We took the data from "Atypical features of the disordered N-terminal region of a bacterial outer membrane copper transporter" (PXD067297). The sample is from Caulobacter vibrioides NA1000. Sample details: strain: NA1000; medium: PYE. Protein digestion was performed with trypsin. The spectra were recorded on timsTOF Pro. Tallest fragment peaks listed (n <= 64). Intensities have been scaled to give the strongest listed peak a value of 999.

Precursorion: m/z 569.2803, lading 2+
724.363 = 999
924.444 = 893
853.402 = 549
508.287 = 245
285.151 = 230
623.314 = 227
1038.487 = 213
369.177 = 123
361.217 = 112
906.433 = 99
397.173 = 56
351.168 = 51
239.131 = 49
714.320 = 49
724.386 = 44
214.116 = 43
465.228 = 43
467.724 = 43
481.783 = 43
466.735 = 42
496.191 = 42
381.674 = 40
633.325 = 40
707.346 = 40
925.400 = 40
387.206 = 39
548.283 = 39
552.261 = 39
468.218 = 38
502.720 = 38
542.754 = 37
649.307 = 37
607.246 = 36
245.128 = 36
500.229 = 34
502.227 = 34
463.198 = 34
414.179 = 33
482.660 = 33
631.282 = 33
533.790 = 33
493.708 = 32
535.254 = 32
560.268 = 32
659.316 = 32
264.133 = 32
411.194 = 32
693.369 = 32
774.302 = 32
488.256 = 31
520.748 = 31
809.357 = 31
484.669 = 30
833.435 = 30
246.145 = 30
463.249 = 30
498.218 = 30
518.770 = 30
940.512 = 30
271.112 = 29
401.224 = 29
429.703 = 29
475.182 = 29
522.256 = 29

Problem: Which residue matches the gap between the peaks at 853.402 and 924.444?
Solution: Subtraction gives 71.042, which matches the residue mass of alanine (A) (71.037).

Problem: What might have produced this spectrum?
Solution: VNAETDFVSR (confidence 99%)

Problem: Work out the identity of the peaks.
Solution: {"b2": 214.116, "y2-17": 245.128, "b3": 285.151, "y3": 361.217, "b4-17": 397.173, "b5-17": 498.218, "y4": 508.287, "prec-18^2": 560.268, "y5": 623.314, "y6-17": 707.346, "y6": 724.363, "y7": 853.402, "y8-18": 906.433, "y8": 924.444, "y9": 1038.487}

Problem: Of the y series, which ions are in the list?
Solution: y3, y4, y5, y6, y7, y8 and y9.